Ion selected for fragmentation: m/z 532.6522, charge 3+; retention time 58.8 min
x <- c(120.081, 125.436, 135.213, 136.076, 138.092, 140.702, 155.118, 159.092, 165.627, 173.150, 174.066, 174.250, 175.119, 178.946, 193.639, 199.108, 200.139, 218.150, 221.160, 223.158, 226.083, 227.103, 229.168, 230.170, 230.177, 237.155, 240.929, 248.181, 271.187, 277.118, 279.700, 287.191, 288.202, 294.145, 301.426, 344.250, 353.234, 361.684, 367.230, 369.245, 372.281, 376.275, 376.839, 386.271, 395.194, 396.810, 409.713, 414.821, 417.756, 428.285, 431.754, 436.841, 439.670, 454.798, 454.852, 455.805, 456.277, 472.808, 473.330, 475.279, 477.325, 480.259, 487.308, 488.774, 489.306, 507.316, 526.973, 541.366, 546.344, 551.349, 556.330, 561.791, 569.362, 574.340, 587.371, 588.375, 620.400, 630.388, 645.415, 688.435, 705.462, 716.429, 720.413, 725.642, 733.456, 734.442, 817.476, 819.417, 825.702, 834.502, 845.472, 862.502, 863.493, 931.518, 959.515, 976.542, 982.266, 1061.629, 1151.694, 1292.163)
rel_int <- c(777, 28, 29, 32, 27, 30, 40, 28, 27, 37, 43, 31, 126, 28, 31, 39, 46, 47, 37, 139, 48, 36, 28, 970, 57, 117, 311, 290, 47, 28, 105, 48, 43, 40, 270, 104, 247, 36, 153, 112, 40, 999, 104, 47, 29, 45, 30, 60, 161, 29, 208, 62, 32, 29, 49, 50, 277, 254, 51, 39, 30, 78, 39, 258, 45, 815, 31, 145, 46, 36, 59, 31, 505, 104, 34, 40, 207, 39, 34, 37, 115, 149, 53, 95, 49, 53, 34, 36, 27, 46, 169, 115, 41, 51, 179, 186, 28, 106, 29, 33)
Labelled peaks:
376.275 → y1 +K[TMT6plex]
507.316 → y2 +M
620.400 → y3 +L
734.442 → y4 +N
863.493 → y5 +E
386.271 → b1 +[TMT6plex]-R
193.639 → b1++
237.155 → b2++ +S
733.456 → b4 +IF
367.230 → b4++
862.502 → b5 +E
431.754 → b5++
976.542 → b6 +N
488.774 → b6++
489.306 → y2-H2O
456.277 → b2-NH3
569.362 → b3-NH3
716.429 → b4-NH3
845.472 → b5-NH3
959.515 → b6-NH3
480.259 → b6-NH3++
705.462 → a4
834.502 → a5
526.973 → precursor-NH3+++
277.118 → int FE
120.081 → imm F
230.170 → whole tag
Best match: [TMT6plex]-RSIFENLMK[TMT6plex]
Assignment confidence: confident, 99%
Mods: a TMT 6/10/11-plex tag on the N-terminus and a TMT 6/10/11-plex tag on K9; Formula: C66[13C]8H124N16[15N]2O18S; Precursor error: +4.8 ppm; Share of listed intensity explained: 58%; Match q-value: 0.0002; Order not fixed by the main ion series: I3-F4

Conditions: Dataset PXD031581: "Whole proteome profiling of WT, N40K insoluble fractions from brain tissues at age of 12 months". Species of origin: Mus musculus. Experimental condition: run type: fraction series; material: hippocampus; time: 12 months of age; extract: RIPA-insoluble fraction (8 M urea, 2% SDS); tmt mix: wild type and N40K transgenic; fraction: 36. Cleavage enzyme: trypsin. Acquired on Q Exactive HF with HCD.